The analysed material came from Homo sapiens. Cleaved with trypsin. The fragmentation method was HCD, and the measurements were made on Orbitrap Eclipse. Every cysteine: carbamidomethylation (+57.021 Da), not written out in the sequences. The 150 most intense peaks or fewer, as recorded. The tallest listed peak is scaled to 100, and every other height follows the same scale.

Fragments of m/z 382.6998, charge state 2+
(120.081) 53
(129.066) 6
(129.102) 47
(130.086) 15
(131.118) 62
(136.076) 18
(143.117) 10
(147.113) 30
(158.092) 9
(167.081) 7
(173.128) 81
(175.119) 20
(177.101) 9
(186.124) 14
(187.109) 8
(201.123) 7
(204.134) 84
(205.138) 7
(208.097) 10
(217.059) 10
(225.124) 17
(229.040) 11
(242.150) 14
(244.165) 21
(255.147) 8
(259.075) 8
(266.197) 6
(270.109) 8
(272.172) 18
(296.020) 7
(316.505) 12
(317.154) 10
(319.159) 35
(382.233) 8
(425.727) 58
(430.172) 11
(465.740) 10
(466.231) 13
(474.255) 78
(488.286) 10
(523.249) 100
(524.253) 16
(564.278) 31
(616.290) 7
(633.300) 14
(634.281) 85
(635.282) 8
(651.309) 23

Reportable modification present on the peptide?
None to report.

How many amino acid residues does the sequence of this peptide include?
The peptide is 7 residues long.

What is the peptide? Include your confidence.
LQGFDGK
Est. probability: 0.99

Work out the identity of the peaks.
147.113 -> y1, 204.134 -> y2, 319.159 -> y3, 466.231 -> y4, 523.249 -> y5, 651.309 -> y6, 242.150 -> b2, 129.102 -> y1-H2O, 130.086 -> y1-NH3, 186.124 -> y2-H2O, 187.109 -> y2-NH3, 633.300 -> y6-H2O, 634.281 -> y6-NH3, 317.154 -> y6-H2O++, 225.124 -> b2-NH3, 120.081 -> F immonium, 205.138 -> y2 isotope, 524.253 -> y5 isotope, 635.282 -> y6-NH3 isotope

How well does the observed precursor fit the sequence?
Since the calculated m/z is 382.7005, the error works out to -1.8 ppm.

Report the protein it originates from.
Triple functional domain protein (TRIO, O75962), residues 2151 to 2157.

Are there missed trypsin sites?
No missed cleavages.

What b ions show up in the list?
b2.